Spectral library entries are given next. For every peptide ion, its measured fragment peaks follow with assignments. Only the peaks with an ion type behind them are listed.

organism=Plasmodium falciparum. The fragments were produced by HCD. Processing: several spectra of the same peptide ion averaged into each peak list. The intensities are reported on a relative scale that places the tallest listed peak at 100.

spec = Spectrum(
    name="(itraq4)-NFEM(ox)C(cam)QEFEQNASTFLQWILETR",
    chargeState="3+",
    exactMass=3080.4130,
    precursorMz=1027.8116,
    msms=[
    (158.092, 12, "y1-NH3"),
    (159.092, 20, "Imm-W"),
    (175.119, 39, "y1"),
    (186.087, 14, "int. NA"),
    (233.165, 12, "int. FL-CO"),
    (240.098, 22, "int. QE-H2O"),
    (242.150, 16, "int. LQ"),
    (243.109, 18, "int. QN"),
    (249.124, 21, "int. TF"),
    (258.109, 18, "int. QE"),
    (259.153, 13, "b1"),
    (261.160, 11, "int. FL"),
    (276.167, 91, "y2"),
    (277.119, 32, "int. FE"),
    (314.147, 16, "int. QNA"),
    (405.178, 14, "int. QEF"),
    (405.210, 57, "y3"),
    (406.218, 18, "b2"),
    (518.294, 87, "y4"),
    (535.265, 49, "b3"),
    (618.301, 13, "b4-CH4SO"),
    (631.378, 56, "y5"),
    (682.299, 54, "b4"),
    (817.457, 100, "y6"),
    (842.332, 26, "b5"),
    (906.396, 13, "b6-CH4SO"),
    (928.494, 17, "y7-NH3"),
    (945.517, 73, "y7"),
    (970.390, 41, "b6"),
    (1035.433, 17, "b7-CH4SO"),
    (1058.602, 61, "y8"),
    (1099.432, 80, "b7"),
    (1205.668, 44, "y9"),
    (1246.501, 27, "b8"),
    (1306.716, 29, "y10"),
    (1375.542, 22, "b9"),
    (1393.750, 44, "y11"),
    (1464.788, 15, "y12")
]
)
Match probability: 99%